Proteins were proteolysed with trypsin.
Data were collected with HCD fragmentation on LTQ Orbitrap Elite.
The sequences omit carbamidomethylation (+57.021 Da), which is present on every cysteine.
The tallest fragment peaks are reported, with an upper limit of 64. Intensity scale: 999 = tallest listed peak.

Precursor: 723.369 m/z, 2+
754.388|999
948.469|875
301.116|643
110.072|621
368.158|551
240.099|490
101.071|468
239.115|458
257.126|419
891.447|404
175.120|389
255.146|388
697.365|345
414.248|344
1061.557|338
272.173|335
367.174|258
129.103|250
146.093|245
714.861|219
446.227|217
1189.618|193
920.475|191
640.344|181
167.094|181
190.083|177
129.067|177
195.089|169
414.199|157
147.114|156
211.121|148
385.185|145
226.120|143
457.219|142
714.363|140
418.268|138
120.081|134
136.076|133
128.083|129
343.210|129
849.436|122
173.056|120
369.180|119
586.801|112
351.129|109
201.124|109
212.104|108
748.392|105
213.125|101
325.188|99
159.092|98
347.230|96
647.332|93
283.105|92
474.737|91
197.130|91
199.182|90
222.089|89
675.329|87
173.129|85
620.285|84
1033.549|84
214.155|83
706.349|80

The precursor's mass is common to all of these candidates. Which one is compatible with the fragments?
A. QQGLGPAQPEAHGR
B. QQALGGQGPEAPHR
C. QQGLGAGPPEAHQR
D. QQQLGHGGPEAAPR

Option D: QQQLGHGGPEAAPR.

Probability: 0.99
What each peak is:
a1: 101.071
Imm-H: 110.072
int GH-CO: 167.094
y1: 175.120
int GH: 195.089
int GGP: 212.104
b2-H2O: 239.115
b2-NH3: 240.099
y2-NH3: 255.146
b2: 257.126
y2: 272.173
y3: 343.210
b3-H2O: 367.174
b3-NH3: 368.158
y8-NH3^2: 369.180
b3: 385.185
y4: 414.248
y9^2: 446.227
y10^2: 474.737
y12-NH3^2: 586.801
y6: 640.344
b6-NH3: 675.329
y7: 697.365
p-H2O^2: 714.363
p-NH3^2: 714.861
y8: 754.388
y9: 891.447
y10: 948.469
y11: 1061.557
y12: 1189.618